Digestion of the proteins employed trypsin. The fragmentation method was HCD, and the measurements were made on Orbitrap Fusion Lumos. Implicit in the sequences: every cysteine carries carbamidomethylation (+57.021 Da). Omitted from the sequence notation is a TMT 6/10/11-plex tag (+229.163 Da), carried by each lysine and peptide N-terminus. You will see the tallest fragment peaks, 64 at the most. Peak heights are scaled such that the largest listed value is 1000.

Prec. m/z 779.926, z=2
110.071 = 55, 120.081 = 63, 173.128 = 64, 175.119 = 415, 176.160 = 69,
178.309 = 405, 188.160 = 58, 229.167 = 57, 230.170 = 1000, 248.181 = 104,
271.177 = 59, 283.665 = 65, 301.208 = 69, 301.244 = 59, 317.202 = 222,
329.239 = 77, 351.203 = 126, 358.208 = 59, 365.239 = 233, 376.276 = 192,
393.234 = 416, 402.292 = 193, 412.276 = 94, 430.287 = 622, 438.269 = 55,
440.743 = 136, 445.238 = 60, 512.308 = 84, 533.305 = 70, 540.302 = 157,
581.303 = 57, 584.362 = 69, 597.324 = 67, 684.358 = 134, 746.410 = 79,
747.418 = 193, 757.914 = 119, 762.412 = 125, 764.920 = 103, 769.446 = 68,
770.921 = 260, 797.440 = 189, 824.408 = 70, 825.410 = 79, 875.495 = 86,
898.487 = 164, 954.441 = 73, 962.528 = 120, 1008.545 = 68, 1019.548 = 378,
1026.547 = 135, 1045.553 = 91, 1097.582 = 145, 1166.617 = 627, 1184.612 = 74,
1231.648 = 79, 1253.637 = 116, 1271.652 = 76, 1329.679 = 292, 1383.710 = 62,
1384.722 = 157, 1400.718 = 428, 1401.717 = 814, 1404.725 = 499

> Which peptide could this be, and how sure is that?
#1 YFGSLTQASSIR: 99%

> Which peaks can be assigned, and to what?
m/z 120.081: Imm-F
m/z 175.119: y1
m/z 230.170: cleaved tag
m/z 271.177: y2-17
m/z 358.208: y3-17
m/z 365.239: a1
m/z 393.234: b1
m/z 445.238: y4-17
m/z 512.308: a2
m/z 533.305: y5
m/z 540.302: b2
m/z 597.324: b3
m/z 684.358: b4
m/z 762.412: y7
m/z 769.446: a5
m/z 770.921: prec-18^2+
m/z 797.440: b5
m/z 875.495: y8
m/z 898.487: b6
m/z 962.528: y9
m/z 1019.548: y10
m/z 1026.547: b7
m/z 1097.582: b8
m/z 1166.617: y11
m/z 1184.612: b9
m/z 1253.637: b10-18
m/z 1271.652: b10
m/z 1384.722: b11

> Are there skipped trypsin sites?
It has none.